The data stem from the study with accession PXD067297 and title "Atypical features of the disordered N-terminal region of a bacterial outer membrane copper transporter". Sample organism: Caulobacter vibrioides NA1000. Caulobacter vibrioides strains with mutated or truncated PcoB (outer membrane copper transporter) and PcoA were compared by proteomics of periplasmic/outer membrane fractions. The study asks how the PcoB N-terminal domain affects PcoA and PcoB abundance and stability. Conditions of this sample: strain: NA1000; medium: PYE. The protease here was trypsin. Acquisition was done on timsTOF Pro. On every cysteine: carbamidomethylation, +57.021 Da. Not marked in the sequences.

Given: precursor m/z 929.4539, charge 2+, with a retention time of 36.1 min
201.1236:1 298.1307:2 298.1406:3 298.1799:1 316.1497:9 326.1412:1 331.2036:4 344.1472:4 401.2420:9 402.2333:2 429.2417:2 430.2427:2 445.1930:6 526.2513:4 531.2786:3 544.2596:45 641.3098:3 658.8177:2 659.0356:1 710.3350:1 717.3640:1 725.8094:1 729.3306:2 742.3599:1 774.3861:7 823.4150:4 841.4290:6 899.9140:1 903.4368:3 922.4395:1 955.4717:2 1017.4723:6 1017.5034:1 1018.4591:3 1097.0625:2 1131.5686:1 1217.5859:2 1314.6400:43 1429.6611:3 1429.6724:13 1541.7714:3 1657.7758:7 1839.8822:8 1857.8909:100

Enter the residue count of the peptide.
Peptide length = 17 residues.

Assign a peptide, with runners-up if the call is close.
VTDLDPSINEGWEAGVR 0.99

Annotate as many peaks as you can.
1857.89 parent
544.26 b5
1314.64 y12
1429.67 y13
316.15 b3
1657.78 y15
774.39 y7
841.43 b8
1017.47 y9
445.19 int TDLD
344.15 int DLD
526.25 b5-H2O
823.42 b8-H2O
903.44 y8
641.31 b6
298.14 b3-H2O
955.47 b9
1217.59 y11
201.12 b2
710.34 b7-H2O
717.36 y6